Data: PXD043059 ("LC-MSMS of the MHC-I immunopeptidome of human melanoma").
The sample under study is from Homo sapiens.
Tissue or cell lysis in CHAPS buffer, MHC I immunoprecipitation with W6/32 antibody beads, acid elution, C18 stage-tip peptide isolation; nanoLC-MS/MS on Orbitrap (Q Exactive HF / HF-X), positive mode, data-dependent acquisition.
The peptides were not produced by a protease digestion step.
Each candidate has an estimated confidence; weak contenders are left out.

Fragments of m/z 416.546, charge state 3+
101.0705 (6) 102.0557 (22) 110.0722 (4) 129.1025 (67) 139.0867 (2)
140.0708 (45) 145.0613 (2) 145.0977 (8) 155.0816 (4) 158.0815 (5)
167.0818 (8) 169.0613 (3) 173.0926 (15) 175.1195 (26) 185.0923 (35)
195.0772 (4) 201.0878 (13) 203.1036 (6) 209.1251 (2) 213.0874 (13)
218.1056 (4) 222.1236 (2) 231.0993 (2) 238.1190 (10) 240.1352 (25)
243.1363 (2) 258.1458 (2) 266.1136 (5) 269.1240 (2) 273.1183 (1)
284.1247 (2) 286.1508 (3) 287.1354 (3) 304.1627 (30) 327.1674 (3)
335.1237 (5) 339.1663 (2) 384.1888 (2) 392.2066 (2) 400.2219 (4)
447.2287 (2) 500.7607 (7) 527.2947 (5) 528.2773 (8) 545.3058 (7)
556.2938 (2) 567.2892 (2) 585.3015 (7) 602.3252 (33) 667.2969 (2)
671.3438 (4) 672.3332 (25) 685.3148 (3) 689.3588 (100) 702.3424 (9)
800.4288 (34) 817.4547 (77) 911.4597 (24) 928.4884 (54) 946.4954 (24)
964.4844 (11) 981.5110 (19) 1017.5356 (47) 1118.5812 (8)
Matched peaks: 101.0705 [immonium Q], 102.0557 [a1], 145.0613 [internal SG], 145.0977 [internal TA-28], 155.0816 [internal TA-18], 173.0926 [internal TA], 175.1195 [y1], 201.0878 [internal AE], 203.1036 [a2], 209.1251 [y3^2+], 213.0874 [b2-18], 231.0993 [b2], 240.1352 [internal EK-18], 243.1363 [internal IE], 258.1458 [internal EK], 273.1183 [internal SGQ], 284.1247 [b3-18], 286.1508 [y2-18], 287.1354 [y2-17], 304.1627 [y2], 400.2219 [y3-17], 500.7607 [y9-17^2+], 527.2947 [y4-18], 528.2773 [y4-17], 545.3058 [y4], 585.3015 [y5-17], 602.3252 [y5], 671.3438 [y6-18], 672.3332 [y6-17], 685.3148 [b7-18], 689.3588 [y6], 800.4288 [y7-17], 817.4547 [y7], 928.4884 [y8-18], 946.4954 [y8], 1017.5356 [y9], 1118.5812 [y10]
Best hit: ETAEKSGQIER - very strong
PTMs: none
Chemical formula: C50H86N16O21
Theoretical neutral mass: 1246.6153 Da
Share of listed intensity explained: 69%
Bonds covered: 10 of 10
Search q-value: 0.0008
Measured neutral mass: 1246.616 Da
Order not shown by the fragments: none